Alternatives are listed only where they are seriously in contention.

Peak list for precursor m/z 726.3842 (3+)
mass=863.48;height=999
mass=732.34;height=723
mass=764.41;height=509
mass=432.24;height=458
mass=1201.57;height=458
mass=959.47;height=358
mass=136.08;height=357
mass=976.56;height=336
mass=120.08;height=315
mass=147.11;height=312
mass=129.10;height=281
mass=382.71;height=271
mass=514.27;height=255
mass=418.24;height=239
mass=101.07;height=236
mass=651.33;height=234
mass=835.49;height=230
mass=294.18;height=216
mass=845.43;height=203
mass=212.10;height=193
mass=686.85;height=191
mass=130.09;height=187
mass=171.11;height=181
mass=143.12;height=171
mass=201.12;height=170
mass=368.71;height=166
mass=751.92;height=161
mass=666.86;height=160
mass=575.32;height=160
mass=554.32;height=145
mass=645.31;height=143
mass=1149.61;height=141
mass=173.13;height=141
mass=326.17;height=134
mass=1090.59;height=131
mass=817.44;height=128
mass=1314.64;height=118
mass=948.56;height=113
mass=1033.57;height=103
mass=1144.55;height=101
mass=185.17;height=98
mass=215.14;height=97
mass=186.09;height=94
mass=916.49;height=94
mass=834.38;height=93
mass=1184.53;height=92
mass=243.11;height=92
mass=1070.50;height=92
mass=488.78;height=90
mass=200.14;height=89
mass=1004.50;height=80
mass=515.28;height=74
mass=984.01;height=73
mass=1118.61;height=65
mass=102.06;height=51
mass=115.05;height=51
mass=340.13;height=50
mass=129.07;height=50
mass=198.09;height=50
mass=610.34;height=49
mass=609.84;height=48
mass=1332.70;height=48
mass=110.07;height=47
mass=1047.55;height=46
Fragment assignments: 147.11 y1 +K; 294.18 y2 +F; 514.27 y4 +GY; 645.31 y5 +M; 732.34 y6 +S; 845.43 y7 +I; 959.47 y8 +N; 1144.55 y10 +GQ; 1201.57 y11 +G; 212.10 b2 +PN; 651.33 b6; 326.17 b6^2+; 764.41 b7 +I; 382.71 b7^2+; 863.48 b8 +V; 432.24 b8^2+; 976.56 b9 +I; 488.78 b9^2+; 1033.57 b10 +G; 609.84 b12^2+ +GQ; 1332.70 b13 +N; 666.86 b13^2+; 129.10 y1-H2O; 130.09 y1-NH3; 1070.50 y9-NH3; 835.49 a8; 115.05 int. GG; 143.12 int. IG-CO; 171.11 int. IG; 173.13 int. IS-CO; 186.09 int. GQ; 201.12 int. IS; 243.11 int. QN; 101.07 imm(Q); 102.06 imm(E); 120.08 imm(F); 136.08 imm(Y); 610.34 b12^2+ iso1
Best match: PNPRGEIVIGGQNISMGYFK
Reliability: 99%
Formula: C97H153N27O28S; Calculated monoisotopic mass: 2176.1099 Da; Precursor mass error: +9.6 ppm; Share of listed intensity explained: 76%; Bond coverage: 13 of 19; Protein match: Long-chain-fatty-acid--CoA ligase 4 (ACSL4, O60488); Measured neutral mass: 2176.131 Da; Residues whose order the peaks leave open: P1-N2, P3-E6, G11-Q12, G17-Y18

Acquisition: The sample was sourced from Homo sapiens. Digested with trypsin. Peptides were fragmented with HCD.